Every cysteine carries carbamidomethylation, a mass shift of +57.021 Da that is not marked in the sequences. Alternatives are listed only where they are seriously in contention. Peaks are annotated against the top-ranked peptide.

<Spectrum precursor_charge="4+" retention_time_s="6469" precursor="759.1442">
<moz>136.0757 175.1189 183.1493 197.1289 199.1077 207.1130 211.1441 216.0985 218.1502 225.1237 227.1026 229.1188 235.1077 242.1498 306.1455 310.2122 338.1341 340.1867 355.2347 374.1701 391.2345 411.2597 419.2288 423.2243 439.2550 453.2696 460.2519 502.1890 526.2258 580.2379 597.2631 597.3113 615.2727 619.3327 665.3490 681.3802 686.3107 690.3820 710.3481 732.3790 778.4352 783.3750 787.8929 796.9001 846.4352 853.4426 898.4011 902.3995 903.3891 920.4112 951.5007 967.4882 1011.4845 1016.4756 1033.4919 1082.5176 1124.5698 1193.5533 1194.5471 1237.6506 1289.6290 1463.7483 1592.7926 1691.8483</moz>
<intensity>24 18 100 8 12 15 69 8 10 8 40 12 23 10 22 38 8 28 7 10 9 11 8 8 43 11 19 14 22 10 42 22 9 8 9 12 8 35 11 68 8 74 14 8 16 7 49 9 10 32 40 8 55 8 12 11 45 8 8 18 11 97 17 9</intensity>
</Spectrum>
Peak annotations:
183.1493 → internal PI-CO
1463.7483 → y13
783.3750 → y7
211.1441 → internal PI
732.3790 → y13++
1011.4845 → y9
898.4011 → y8
1124.5698 → y10
439.2550 → internal PIVE
951.5007 → y17++
227.1026 → internal EP
310.2122 → internal LVP
920.4112 → b9
340.1867 → internal PEI
136.0757 → imm. Y
235.1077 → b2
306.1455 → b3
597.3113 → y5
460.2519 → y4
175.1189 → y1
1237.6506 → y11
1592.7926 → y14
846.4352 → y15++
207.1130 → a2
787.8929 → y14-H2O++
681.3802 → internal PEILLD
199.1077 → internal EP-CO
1033.4919 → b10
229.1188 → internal VE
453.2696 → internal PEIL
903.3891 → b9-NH3
1691.8483 → y15
902.3995 → b9-H2O
665.3490 → internal PIVEPE
391.2345 → a4
796.9001 → y14++
197.1289 → internal VP
619.3327 → y11++
419.2288 → b4
1016.4756 → b10-NH3
216.0985 → internal SQ
Assignment: YAAISQDNGLVPIVEPEILLDGEHGIDR
Probability: 99%
Modifications: none; Formula: C134H213N35O45; Error: +0.7 ppm; Bond coverage: 17 of 27; Protein match: Fructose-bisphosphate aldolase (KK1_019547, A0A151TD22); Taxon: Cajanus cajan; Observed mass: 3032.548 Da

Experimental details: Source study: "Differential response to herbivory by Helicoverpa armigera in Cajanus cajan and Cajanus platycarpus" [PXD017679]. Sample species: Cajanus cajan. Sample conditions: material: leaf. Digestion protease: trypsin. Instrument = Q Exactive HF.